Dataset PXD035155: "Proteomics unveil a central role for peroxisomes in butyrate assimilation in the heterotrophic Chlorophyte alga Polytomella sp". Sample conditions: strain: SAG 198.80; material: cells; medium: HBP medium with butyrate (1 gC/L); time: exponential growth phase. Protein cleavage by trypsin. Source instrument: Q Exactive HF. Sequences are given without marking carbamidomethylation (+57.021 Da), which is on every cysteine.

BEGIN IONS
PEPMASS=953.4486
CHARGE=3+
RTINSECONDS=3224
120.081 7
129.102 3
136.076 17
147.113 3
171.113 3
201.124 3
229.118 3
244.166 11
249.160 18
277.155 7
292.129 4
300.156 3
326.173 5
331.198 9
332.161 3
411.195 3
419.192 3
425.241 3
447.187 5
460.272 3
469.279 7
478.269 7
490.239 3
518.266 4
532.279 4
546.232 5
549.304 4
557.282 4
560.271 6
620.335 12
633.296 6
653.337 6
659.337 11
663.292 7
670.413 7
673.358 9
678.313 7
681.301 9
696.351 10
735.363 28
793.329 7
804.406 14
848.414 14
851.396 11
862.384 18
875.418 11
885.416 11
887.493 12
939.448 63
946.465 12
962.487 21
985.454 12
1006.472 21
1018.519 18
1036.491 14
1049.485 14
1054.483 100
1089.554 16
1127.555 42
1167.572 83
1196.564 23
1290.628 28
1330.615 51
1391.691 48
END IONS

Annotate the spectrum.
147.113	y1
244.166	y2
331.198	y3
478.269	y4
549.304	y5
620.335	y6
735.363	y7
939.448	y9
1054.483	y10
1167.572	y11
1330.615	y12
277.155	b2
678.313	b6
793.329	b7
1049.485	b10
1196.564	b11
129.102	y1-H2O
532.279	y5-NH3
1036.491	y10-H2O
249.160	a2
201.124	LS internal
229.118	LD internal
292.129	GAY internal
332.161	FSP internal
120.081	imm F
136.076	imm Y

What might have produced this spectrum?
1) YLSENADKGAFFGGAYLDGFDAAFSPK (99%)

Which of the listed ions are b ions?
b2, b6, b7, b10 and b11.